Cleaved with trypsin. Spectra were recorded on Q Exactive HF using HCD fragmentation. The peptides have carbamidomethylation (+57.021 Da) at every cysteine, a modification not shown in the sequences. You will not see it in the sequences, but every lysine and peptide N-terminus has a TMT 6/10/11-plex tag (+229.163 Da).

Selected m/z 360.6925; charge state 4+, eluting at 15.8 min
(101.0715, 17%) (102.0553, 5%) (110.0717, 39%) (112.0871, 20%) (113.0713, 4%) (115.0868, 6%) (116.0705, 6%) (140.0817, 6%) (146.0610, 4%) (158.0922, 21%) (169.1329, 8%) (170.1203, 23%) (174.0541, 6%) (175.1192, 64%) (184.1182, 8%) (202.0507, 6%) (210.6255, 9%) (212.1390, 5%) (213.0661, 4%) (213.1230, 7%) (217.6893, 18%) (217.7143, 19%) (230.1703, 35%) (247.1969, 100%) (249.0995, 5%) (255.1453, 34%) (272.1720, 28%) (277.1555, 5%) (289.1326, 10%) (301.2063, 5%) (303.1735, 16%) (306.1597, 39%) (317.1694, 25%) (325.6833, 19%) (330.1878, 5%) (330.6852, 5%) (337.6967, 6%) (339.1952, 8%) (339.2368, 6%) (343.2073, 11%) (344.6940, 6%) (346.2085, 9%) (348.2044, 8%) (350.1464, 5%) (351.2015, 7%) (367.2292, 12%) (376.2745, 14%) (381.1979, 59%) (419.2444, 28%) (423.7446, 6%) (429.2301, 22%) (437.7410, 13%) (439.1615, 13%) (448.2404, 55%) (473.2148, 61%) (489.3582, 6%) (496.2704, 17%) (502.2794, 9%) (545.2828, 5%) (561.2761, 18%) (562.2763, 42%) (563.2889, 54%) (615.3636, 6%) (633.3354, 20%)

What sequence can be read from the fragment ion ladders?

The precursor m/z of 360.6925 at charge 4+ translates to a neutral mass of 1438.741 Da.

y ladder, read from the C-terminal end, beginning with water plus a proton (19.018):
y1 175.1192: +156.1014 = R
y2 306.1597: +131.0405 = M
y3 419.2444: +113.0847 = L/I
Subtract the last y ion from the whole peptide (MH+): 1020.50 = unidentified residues

The b-ion series, read from the N-terminus, with a start of 1.007 (one proton):
b1 367.2292: +366.2219 = H with the terminal +229.16
b2 496.2704: +129.0412 = E
b3 633.3354: +137.0650 = H

b 633.3354 plus y 419.2444 differs from the neutral mass plus two protons by 388.18 = unidentified residues

That gives HEH{388.18}LMR; these steps do not settle the rest. Read L as L or I.

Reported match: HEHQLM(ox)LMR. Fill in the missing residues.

388.18 Da is QLM(ox), whose residues add up to 388.178.
Whole peptide: calculated 1438.738 Da, measured 1438.741.

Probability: 0.99
Peak labels: immonium Q 101.0715, immonium E 102.0553, immonium H 110.0717, immonium R-17 112.0871, y1-17 158.0922, y1 175.1192, b1(2+) 184.1182, whole tag 230.1703, y2-17 289.1326, y2 306.1597, b3(2+) 317.1694, a1 339.2368, precursor-64(4+) 344.6940, b1 367.2292, b4(2+) 381.1979, y3 419.2444, b5-17(2+) 429.2301, b5(2+) 437.7410, b2 496.2704, y4-64 502.2794, y5-64 615.3636, b3 633.3354